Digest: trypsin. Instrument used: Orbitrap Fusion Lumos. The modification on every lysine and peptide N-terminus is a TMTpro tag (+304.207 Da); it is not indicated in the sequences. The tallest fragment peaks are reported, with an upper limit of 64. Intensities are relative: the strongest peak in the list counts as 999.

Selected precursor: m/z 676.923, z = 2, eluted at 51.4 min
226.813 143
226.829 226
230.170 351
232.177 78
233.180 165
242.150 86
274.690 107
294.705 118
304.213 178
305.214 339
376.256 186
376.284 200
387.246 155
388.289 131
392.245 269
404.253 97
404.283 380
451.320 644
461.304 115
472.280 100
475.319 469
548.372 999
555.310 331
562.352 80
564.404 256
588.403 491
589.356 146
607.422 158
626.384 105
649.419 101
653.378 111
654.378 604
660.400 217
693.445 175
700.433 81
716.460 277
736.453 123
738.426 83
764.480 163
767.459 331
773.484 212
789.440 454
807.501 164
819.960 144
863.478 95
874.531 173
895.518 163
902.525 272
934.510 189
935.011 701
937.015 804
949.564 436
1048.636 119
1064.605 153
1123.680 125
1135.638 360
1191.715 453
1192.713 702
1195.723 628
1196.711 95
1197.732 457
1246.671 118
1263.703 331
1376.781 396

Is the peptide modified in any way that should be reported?
Negative.

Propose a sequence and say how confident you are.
{"VGQALEK": "99%"}

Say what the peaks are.
y1 451.32
y6 949.56
b1 404.28
intact tag 305.21
b6 902.53
b4 660.40
b5 773.48
a1 376.28
y3 693.45
y5-18 874.53
y4 764.48
b2 461.30
y2-18 562.35
Probably co-isolated: SYVLQAQEAEKR (3+, m/z 677.39): b2 555.31, y2 607.42, b3 654.38, b4 767.46, y4 807.50, b5 895.52, y6 1064.61, y7 1135.64, y8 1263.70, y9 1376.78